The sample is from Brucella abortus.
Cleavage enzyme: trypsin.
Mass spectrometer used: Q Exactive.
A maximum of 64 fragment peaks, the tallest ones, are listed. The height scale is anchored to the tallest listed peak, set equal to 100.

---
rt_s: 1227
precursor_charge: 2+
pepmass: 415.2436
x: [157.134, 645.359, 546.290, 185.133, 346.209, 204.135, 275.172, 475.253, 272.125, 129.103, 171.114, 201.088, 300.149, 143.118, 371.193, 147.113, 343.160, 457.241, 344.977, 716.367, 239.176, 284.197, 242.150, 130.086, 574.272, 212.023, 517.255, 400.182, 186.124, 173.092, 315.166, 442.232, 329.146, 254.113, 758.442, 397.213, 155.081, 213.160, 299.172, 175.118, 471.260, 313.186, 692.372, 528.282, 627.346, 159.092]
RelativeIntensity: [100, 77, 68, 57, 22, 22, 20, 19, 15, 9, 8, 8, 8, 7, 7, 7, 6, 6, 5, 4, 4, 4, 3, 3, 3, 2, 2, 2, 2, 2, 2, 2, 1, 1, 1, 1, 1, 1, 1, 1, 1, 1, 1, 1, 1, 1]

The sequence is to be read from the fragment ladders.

Converting the precursor at m/z 415.2436 (2+) to neutral mass gives 828.473 Da.

y ions in order from the C-terminus, measured from water plus a proton (19.018):
y1 147.113: +128.095 = K
y2 204.135: +57.022 = G
y3 275.172: +71.037 = A
y4 346.209: +71.037 = A
y5 475.253: +129.044 = E
y6 546.290: +71.037 = A
y7 645.359: +99.069 = V
y8 758.442: +113.083 = L/I
Intact peptide (MH+) less the final y ion: 71.04 = A

ALVAEAAGK is the matched peptide, and its calculated mass is 828.471 Da. Telling L from I takes more than these masses.

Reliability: high, 99%
Ion assignments: 147.11: y1; 204.14: y2; 275.17: y3; 346.21: y4; 475.25: y5; 546.29: y6; 645.36: y7; 758.44: y8; 284.20: b3; 129.10: y1-H2O; 130.09: y1-NH3; 186.12: y2-H2O; 457.24: y5-H2O; 528.28: y6-H2O; 627.35: y7-H2O; 157.13: a2; 143.12: internal VA-CO; 171.11: internal VA; 173.09: internal AE-CO; 201.09: internal AE; 213.16: internal LV; 254.11: internal AEA-H2O; 272.13: internal AEA; 329.15: internal EAAG; 343.16: internal AEAA; 371.19: internal VAEA